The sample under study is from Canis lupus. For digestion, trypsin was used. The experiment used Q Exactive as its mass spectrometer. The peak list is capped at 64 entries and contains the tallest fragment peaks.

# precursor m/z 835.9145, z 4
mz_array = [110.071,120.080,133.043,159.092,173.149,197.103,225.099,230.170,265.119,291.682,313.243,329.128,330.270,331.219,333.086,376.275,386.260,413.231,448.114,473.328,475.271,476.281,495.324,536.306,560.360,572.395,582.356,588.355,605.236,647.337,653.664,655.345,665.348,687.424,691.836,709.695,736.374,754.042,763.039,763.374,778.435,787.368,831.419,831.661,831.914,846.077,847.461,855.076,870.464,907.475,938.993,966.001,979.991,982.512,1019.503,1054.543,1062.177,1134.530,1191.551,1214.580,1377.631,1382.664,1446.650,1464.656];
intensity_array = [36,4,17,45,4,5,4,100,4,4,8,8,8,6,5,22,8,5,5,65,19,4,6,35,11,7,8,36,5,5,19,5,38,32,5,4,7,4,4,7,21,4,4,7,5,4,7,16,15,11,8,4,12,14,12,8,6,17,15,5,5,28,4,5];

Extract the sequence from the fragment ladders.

Taking the precursor at m/z 835.9145 with its charge of 4+, we get a neutral mass of 3339.629 Da.

Series: y; read from: C-terminus; start: water plus a proton (19.018):
y1 376.275: +357.257 = K(+229.16)
y2 536.306: +160.031 = C(+57.02)
y3 665.348: +129.042 = E
y4 778.435: +113.087 = L/I
y5 907.475: +129.040 = E
y6 1054.543: +147.068 = F
y7 1214.580: +160.037 = C(+57.02)
y9 1382.664: +168.084 = a gap that fits A + P (order open)
Between the last y ion and the whole peptide (MH+): 1957.97 = an open gap

b series read N-terminus first; origin at a proton (1.007):
b1 331.219: +330.212 = T with the terminal +229.16
b3 475.271: +144.052 = a gap that fits G + S (order open)
b4 588.355: +113.084 = L/I
b5 687.424: +99.069 = V
b6 847.461: +160.037 = C(+57.02)
b8 1019.503: +172.042 = a gap that fits D + G (order open)
b9 1134.530: +115.027 = D
b10 1191.551: +57.021 = G
b11 1377.631: +186.080 = W
b12 1464.656: +87.025 = S

Given the precursor mass, the b ion at 1464.656 and the y ion at 1382.664 break bonds that are 494.32 apart: a gap that fits H + K(+229.16) (order open)

These steps get as far as [+229.1629]-T<144.052>LVC[+57.0215]<172.042>DGWS<494.32><168.084>C[+57.0215]FELEC[+57.0215]K[+229.1629], leaving the gaps open. L stands for leucine or isoleucine, which have the same mass.

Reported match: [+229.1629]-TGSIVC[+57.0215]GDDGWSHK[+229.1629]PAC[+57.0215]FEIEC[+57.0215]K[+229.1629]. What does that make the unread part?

144.052: GS, 144.053 by calculation
172.042: GD, 172.048 by calculation
494.32: HK[+229.1629], 494.317 by calculation
168.084: PA, 168.090 by calculation
The whole peptide comes to 3339.629 Da, against 3339.629 measured.

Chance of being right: 0.99
Explained peaks:
376.275  y1
536.306  y2
665.348  y3
778.435  y4
907.475  y5
1054.543  y6
1214.580  y7
1382.664  y9
691.836  y9 2+
870.464  y10 2+
938.993  y11 2+
982.512  y12 2+
655.345  y12 3+
736.374  y14 3+
331.219  b1
475.271  b3
588.355  b4
687.424  b5
847.461  b6
1019.503  b8
1134.530  b9
1191.551  b10
1377.631  b11
1464.656  b12
979.991  b14 2+
653.664  b14 3+
709.695  b16 3+
763.039  b17 3+
855.076  b19 3+
647.337  y3-H2O
1446.650  b12-H2O
560.360  a4
831.419  precursor-H2O 4+
831.661  precursor-NH3 4+
197.103  SH-CO internal
225.099  SH internal
329.128  PAC[+57.0215] internal
333.086  C[+57.0215]GD internal
448.114  C[+57.0215]GDD internal
495.324  HK[+229.1629] internal
582.356  SHK[+229.1629] internal
605.236  PAC[+57.0215]FE internal
110.071  Imm-H
120.080  Imm-F
133.043  Imm-C(cam)
159.092  Imm-W
230.170  intact tag
763.374  b17 3+ isotope
831.914  precursor-NH3 4+ isotope